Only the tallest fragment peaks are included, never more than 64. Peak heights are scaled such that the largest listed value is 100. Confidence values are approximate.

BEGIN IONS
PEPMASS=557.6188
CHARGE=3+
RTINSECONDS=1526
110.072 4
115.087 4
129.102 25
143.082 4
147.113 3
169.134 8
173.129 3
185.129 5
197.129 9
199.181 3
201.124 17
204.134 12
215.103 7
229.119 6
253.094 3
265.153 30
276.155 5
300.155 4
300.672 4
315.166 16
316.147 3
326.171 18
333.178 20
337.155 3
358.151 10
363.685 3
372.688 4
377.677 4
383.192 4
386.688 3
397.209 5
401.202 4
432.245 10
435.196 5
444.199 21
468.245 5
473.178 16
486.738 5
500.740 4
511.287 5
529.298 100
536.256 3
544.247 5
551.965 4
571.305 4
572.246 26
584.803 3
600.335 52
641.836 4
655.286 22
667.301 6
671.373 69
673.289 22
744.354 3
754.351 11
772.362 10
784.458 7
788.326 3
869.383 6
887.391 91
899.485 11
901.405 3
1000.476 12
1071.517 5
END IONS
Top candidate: GYHDVTVDIAAPVEGK 0.99
Modified residues: none; Molecular formula: C74H115N19O25; Calculated monoisotopic mass: 1669.8312 Da; Mass error: +2.0 ppm; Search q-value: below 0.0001; From protein: Polysulphide reductase NrfD (Celly_1858, F0RCI4); Organism: Cellulophaga lytica; Precursor neutral mass: 1669.835 Da; Order not fixed by the main ion series: G1-H3
Ions assigned: 110.072 is immonium H | 115.087 is int(AA-CO) | 129.102 is y1-H2O+ | 143.082 is int(AA) | 147.113 is y1+ | 169.134 is int(PV-CO) | 173.129 is int(VT-CO) | 185.129 is int(IA) | 197.129 is int(PV) | 201.124 is int(VT) | 204.134 is y2+ | 215.103 is int(DV) | 229.119 is int(DI) | 253.094 is int(HD) | 265.153 is y5++ | 300.155 is int(DIA) | 300.672 is y6++ | 315.166 is y3-H2O+ | 316.147 is y3-NH3+ | 326.171 is int(PVE) | 333.178 is y3+ | 337.155 is b6++ | 358.151 is b3+ | 377.677 is b7-H2O++ | 383.192 is int(PVEG) | 386.688 is b7++ | 397.209 is int(APVE) | 432.245 is y4+ | 435.196 is b8-H2O++ | 444.199 is b8++ | 473.178 is b4+ | 500.740 is b9++ | 511.287 is y5-H2O+ | 529.298 is y5+ | 536.256 is b10++ | 544.247 is a5+ | 572.246 is b5+ | 600.335 is y6+ | 655.286 is b6-H2O+ | 671.373 is y7+ | 673.289 is b6+ | 754.351 is b7-H2O+ | 772.362 is b7+ | 784.458 is y8+ | 869.383 is b8-H2O+ | 887.391 is b8+ | 899.485 is y9+ | 1000.476 is b9+ | 1071.517 is b10+

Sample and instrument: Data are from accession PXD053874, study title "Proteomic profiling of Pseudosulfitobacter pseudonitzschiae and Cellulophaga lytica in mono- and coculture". Organisms in this study: Cellulophaga lytica and Pseudosulfitobacter pseudonitzschiae. Conditions of this sample: material: cells from agar colonies; medium: RMAR agar (1.2% agar). The enzyme used for digestion was trypsin. Fragmentation by HCD; spectra measured on Orbitrap Exploris 480.